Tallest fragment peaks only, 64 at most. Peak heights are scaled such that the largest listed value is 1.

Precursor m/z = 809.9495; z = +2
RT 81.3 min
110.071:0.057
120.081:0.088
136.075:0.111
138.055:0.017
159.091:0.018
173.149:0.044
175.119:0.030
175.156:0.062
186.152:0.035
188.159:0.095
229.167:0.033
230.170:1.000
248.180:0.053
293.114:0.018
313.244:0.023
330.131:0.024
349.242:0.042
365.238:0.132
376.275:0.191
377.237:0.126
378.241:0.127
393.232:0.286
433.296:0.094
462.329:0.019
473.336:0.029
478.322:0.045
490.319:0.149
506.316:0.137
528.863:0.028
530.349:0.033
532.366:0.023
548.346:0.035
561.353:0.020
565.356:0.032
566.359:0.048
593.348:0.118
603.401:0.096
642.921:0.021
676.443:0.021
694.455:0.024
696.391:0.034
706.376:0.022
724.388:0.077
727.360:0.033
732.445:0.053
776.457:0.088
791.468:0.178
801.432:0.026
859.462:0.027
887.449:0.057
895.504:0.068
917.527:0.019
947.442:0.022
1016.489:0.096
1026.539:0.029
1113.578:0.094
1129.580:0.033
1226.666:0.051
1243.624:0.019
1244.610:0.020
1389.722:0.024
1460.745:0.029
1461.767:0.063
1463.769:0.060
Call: [TMT6plex]-YISMYELNK[TMT6plex] - 99%
Modifications: a TMT 6/10/11-plex tag on the N-terminus and a TMT 6/10/11-plex tag on K9; Molecular formula: C69[13C]8H121N13[15N]2O20S; Calculated monoisotopic mass: 1617.8842 Da; Mass error: +0.1 ppm; Share of listed intensity explained: 62%; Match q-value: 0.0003; Organism: Felis catus; Observed mass: 1617.884 Da; Order not shown by the fragments: none
Assigned peaks:
136.075 immonium Y
230.170 cleaved tag
293.114 int(YE)
365.238 a1+
376.275 y1+
393.232 b1+
478.322 a2+
490.319 y2+
506.316 b2+
565.356 a3+
593.348 b3+
603.401 y3+
696.391 a4+
706.376 b4-H2O+
724.388 b4+
732.445 y4+
801.432 p-NH3++
859.462 a5+
887.449 b5+
895.504 y5+
1016.489 b6+
1026.539 y6+
1113.578 y7+
1129.580 b7+
1226.666 y8+
1243.624 b8+

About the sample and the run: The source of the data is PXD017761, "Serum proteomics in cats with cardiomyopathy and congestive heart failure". The biological source of the sample is Felis catus. The sample: material: serum. The digestion used trypsin. The experiment used Q Exactive as its mass spectrometer.